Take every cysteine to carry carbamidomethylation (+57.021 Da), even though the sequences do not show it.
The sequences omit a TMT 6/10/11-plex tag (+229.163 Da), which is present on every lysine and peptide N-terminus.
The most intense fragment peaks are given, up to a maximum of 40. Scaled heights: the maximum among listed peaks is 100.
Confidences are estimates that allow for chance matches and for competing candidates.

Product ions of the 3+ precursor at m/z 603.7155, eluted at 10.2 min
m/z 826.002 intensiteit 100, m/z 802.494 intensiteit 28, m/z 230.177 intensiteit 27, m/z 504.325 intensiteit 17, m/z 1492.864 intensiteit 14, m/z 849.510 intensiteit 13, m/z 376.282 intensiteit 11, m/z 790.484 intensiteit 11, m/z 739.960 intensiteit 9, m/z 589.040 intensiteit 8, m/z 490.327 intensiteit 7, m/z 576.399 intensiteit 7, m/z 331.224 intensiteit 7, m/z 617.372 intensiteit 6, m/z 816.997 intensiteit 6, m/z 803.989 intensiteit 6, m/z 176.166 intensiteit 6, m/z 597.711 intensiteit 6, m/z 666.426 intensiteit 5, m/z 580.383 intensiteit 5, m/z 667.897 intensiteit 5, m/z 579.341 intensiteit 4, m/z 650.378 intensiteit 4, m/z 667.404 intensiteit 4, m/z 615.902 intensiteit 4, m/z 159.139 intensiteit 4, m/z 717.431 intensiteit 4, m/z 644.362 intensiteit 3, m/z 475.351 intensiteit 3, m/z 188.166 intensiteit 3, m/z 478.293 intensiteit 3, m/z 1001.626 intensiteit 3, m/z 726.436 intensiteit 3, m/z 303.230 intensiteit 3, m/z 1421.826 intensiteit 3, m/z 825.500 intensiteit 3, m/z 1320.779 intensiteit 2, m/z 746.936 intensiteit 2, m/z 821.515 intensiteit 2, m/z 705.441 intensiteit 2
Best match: TFTAKPETVK (high, 99%)
Calculated mass: 1808.1016 Da
Error: +12.7 ppm
Share of listed intensity explained: 36%
Backbone bonds with an ion: 9 of 9
Taxon: Escherichia coli
Residues whose order the peaks leave open: none
Assigned peaks: 303.230 [a1], 331.224 [b1], 376.282 [y1], 475.351 [y2], 478.293 [b2], 504.325 [b5^2+], 576.399 [y3], 579.341 [b3], 580.383 [y6^2+], 597.711 [p-18^3+], 615.902 [y7^2+], 617.372 [b7^2+], 650.378 [b4], 666.426 [y8^2+], 667.897 [b8^2+], 705.441 [y4], 717.431 [b9^2+], 739.960 [y9^2+], 802.494 [y5]

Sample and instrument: The sample derives from Escherichia coli. Conditions of this sample: strain: DH5-alpha; material: cell lysate digest; medium: LB broth. Protein digestion was performed with trypsin. Data were collected with HCD fragmentation on Orbitrap Fusion.